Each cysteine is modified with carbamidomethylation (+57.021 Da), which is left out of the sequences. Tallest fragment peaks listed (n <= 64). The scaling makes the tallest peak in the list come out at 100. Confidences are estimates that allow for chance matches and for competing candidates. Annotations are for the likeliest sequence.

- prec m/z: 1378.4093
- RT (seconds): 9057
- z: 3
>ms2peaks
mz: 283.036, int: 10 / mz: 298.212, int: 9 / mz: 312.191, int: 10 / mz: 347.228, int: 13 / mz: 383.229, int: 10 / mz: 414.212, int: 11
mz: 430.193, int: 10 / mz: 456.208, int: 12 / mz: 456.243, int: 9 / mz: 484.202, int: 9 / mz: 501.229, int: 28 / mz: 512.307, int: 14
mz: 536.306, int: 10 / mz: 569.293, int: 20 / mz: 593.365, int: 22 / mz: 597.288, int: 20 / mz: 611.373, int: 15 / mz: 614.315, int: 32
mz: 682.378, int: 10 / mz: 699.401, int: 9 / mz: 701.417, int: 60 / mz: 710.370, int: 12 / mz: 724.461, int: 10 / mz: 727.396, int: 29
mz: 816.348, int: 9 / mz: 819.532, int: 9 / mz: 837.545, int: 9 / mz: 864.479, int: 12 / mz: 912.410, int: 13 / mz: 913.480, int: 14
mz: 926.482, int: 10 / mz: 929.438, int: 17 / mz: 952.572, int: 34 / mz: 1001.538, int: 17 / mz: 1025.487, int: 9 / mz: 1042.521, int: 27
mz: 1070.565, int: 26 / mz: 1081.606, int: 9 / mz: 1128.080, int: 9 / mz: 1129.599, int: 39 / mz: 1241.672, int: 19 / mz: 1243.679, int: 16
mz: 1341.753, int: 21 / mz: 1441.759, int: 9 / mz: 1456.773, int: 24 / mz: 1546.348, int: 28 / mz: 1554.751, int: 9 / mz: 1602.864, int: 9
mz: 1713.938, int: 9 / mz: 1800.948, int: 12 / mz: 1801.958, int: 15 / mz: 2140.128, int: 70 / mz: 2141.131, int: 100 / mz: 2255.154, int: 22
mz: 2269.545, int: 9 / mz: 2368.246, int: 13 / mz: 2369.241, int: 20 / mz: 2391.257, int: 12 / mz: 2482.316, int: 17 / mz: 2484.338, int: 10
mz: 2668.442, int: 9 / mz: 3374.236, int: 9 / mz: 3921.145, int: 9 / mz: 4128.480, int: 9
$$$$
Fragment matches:
347.228 y3 +TVK
701.417 y7
864.479 y8 +Y
1001.538 y9 +H
1129.599 y11 +GA
1341.753 y13 +VI
1456.773 y14 +D
1800.948 y18
2140.128 y21 +PEL
1070.565 y21^2
2255.154 y22 +D
1128.080 y22^2
2368.246 y23 +L
1546.348 y30^2
298.212 b3 +IIA
614.315 b6 +SDN
727.396 b7 +L
913.480 b8 +W
1042.521 b9 +E
597.288 b6-NH3
710.370 b7-NH3
1025.487 b9-NH3
699.401 a7
312.191 int. PIT
414.212 int. NLW
430.193 int. SDNL
456.243 int. PGTVT
512.307 int. PITLS
611.373 int. PITLSV
1801.958 y18 13C
2141.131 y21 13C
2369.241 y23 13C
Suggested sequence: IIASDNLWEPITLSVLLDPELSSAVDVIGAHYPGTVTVK, probable, 90%
Formula: C189H302N44O59
Mass error: +1.9 ppm
Explained intensity: 64%
Cleavages seen: 16 of 38
Neutral mass: 4132.206 Da
Order not shown by the fragments: I1-A3, S4-N6, P10-L16, P19-L21, S22-V25, V27-I28, G29-A30, P33-V36, T37-K39

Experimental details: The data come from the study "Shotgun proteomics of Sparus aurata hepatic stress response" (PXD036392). The sample comes from Sparus aurata. Enzyme used for proteolysis: trypsin. The mass spectrometer used for acquisition was Q Exactive.